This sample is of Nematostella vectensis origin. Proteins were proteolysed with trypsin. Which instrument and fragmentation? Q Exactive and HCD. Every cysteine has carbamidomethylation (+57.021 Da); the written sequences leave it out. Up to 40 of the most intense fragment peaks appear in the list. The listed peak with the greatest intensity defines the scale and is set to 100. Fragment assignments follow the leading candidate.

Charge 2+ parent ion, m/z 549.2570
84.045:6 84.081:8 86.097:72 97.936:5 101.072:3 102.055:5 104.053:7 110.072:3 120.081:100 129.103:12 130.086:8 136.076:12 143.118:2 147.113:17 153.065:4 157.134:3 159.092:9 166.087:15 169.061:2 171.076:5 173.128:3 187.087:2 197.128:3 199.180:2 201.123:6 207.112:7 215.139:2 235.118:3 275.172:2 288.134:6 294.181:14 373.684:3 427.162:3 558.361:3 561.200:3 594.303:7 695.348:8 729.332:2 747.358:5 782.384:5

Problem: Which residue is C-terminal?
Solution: Lysine (K)

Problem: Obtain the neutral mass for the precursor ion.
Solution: The value is 1096.499 Da, the product of (m/z − 1.00728) and 2.

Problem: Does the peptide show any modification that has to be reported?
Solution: Yes. Reportable: cyclisation to pyroglutamate on the N-terminus.

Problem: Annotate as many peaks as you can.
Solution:
- 120.08: imm F
- 147.11: y1
- 294.18: y2
- 129.10: y1-H2O
- 159.09: imm W
- 695.35: y5
- 84.08: imm K-NH3
- 130.09: y1-NH3
- 594.30: y4
- 288.13: a3
- 84.05: a1
- 782.38: y6
- 101.07: imm Q
- 169.06: b2

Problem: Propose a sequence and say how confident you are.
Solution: [-17.0265]-QGFSTNWFK, very high

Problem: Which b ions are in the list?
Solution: b2.